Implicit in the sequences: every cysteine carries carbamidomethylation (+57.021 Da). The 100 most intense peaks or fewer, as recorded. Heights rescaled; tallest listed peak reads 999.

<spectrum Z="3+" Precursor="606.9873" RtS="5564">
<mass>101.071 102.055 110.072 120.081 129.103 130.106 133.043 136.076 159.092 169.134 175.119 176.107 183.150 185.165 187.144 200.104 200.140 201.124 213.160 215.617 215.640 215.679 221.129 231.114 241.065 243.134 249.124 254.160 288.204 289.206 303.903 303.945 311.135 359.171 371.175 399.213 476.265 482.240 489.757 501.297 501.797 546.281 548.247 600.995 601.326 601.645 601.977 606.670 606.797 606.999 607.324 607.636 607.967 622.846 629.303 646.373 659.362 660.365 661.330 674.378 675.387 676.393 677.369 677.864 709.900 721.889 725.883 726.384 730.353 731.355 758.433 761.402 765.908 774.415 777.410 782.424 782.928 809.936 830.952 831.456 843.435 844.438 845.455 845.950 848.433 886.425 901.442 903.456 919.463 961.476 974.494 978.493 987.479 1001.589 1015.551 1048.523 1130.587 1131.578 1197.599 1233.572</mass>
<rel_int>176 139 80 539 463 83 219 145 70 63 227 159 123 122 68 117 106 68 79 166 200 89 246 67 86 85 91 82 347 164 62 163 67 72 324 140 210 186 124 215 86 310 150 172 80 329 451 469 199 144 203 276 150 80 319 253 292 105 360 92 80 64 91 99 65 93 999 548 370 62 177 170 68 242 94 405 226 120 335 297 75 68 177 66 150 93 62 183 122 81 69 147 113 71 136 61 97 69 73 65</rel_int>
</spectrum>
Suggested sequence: FTQAQLDSGLVLFSHR
Est. probability: 0.99
Modifications: none; Theoretical neutral mass: 1817.9424 Da; Precursor mass error: -1.3 ppm; Share of listed intensity explained: 19%; Bonds covered: 8 of 15; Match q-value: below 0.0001; Source protein: Chondroitin sulfate proteoglycan 4 (Cspg4, Q8VHY0); Position in protein: 1539-1554; Organism: Mus musculus
Marked peaks:
| m/z | ion |
|---|---|
| 101.071 | immonium Q |
| 110.072 | immonium H |
| 120.081 | immonium F |
| 175.119 | y1 |
| 221.129 | a2 |
| 231.114 | b2-H2O |
| 249.124 | b2 |
| 359.171 | b3-H2O |
| 399.213 | y3 |
| 546.281 | y4 |
| 600.995 | parent-H2O+++ |
| 601.326 | parent-H2O+++ 13C |
| 659.362 | y5 |
| 660.365 | y5 13C |
| 677.369 | y12-H2O++ |
| 677.864 | y12-NH3++ |
| 721.889 | y13++ |
| 758.433 | y6 |
| 777.410 | y14-NH3++ |
| 1130.587 | y10 |
Likely co-fragmented peptide: RFDEILEASDGIMVAR/3 at m/z 607.98, with y4 476.265, b4 548.247, y6 646.373, b5 661.330, y7 761.402, b6 774.415, y8 848.433, b7 903.456, y9 919.463, b8 974.494, b11 1233.572

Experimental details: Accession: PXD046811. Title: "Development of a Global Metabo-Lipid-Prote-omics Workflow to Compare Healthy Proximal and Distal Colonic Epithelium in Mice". Biological source: Mus musculus. The sample: genotype: wild type; health: healthy. Digest: trypsin. Spectra from Q Exactive HF-X, fragmentation method HCD.